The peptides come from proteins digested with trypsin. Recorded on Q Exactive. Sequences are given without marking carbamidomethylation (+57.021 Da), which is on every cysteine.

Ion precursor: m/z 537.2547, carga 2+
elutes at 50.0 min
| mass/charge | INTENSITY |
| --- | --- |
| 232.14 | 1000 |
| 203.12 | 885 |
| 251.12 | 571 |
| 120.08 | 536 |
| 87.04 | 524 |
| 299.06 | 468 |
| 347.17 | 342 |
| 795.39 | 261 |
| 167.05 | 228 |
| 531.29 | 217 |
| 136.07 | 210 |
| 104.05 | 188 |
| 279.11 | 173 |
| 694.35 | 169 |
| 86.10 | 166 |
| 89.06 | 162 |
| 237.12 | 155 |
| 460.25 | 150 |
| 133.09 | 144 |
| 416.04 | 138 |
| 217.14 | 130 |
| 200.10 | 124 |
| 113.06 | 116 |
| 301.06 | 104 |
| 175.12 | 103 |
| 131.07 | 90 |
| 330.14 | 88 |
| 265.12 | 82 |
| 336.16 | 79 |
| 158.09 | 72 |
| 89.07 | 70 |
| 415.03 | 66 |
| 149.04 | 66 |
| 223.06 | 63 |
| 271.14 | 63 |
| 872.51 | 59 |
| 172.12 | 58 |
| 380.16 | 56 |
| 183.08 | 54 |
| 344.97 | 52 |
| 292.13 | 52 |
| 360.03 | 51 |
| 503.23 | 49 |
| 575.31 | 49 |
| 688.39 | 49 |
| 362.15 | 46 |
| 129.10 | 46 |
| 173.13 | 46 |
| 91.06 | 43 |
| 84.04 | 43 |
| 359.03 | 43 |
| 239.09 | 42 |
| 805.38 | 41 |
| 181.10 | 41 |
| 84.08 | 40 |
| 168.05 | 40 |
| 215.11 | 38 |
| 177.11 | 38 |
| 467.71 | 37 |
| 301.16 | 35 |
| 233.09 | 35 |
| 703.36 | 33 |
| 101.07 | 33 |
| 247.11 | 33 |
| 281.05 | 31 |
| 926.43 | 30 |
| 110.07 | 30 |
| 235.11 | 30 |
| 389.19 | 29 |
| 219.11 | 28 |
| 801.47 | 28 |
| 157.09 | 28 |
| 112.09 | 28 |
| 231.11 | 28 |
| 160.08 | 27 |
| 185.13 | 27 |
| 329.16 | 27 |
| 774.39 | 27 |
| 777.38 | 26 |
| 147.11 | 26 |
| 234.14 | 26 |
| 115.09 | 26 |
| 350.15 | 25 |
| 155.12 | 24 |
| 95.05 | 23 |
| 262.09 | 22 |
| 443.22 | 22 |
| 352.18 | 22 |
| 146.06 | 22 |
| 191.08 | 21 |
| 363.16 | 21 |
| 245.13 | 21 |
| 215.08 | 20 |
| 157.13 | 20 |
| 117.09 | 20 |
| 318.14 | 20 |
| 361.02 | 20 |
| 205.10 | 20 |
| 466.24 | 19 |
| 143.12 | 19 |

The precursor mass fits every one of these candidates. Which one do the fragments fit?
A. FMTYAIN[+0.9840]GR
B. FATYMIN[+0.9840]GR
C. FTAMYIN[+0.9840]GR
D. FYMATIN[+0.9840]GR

A = FMTYAIN[+0.9840]GR.

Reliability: 99%
Annotated peaks: y1 at 175.12, y2 at 232.14, y3 at 347.17, y4 at 460.25, y5 at 531.29, y6 at 694.35, y7 at 795.39, b2 at 279.11, b3 at 380.16, y1-NH3 at 158.09, y2-NH3 at 215.11, y3-H2O at 329.16, y3-NH3 at 330.14, y4-NH3 at 443.22, y7-H2O at 777.38, y7-H2O++ at 389.19, b3-H2O at 362.15, a2 at 251.12, int AI-CO at 157.13, int AI at 185.13, int MT-CO at 205.10, int MT-H2O at 215.08, int MT at 233.09, int YA at 235.11, int TY-CO at 237.12, int TY-H2O at 247.11, int TY at 265.12, int TYA-H2O at 318.14, int TYA at 336.16, imm L/I at 86.10, imm M at 104.05, imm R-NH3 at 112.09, imm F at 120.08, imm Y at 136.07